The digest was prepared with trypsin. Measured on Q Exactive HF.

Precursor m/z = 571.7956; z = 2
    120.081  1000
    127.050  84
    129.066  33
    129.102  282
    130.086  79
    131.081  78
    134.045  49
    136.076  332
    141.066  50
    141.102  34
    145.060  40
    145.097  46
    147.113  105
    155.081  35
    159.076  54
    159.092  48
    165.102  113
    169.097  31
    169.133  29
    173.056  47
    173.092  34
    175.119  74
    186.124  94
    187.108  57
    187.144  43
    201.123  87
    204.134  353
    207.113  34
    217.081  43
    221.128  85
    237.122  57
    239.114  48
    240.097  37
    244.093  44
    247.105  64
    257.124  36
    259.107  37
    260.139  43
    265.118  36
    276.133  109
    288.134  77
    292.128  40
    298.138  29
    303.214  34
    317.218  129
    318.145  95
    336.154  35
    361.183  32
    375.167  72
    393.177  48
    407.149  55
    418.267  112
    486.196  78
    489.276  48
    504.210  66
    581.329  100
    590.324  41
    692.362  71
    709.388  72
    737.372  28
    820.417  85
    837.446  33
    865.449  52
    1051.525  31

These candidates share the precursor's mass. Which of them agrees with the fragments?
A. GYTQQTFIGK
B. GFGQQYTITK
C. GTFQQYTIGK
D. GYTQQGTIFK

C, namely GTFQQYTIGK.

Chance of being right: 99%
Fragment ions:
F immonium	120.081
y1-H2O	129.102
y1-NH3	130.086
a2	131.081
Y immonium	136.076
b2-H2O	141.066
y1	147.113
b2	159.076
y2-H2O	186.124
y2-NH3	187.108
y2	204.134
int YT-CO	237.122
int QQ	257.124
int YT	265.118
int FQ	276.133
b3-H2O	288.134
int QY	292.128
y3	317.218
int QYT-H2O	375.167
int QYT	393.177
y4	418.267
y5	581.329
y6-NH3	692.362
y6	709.388
y7-NH3	820.417
y7	837.446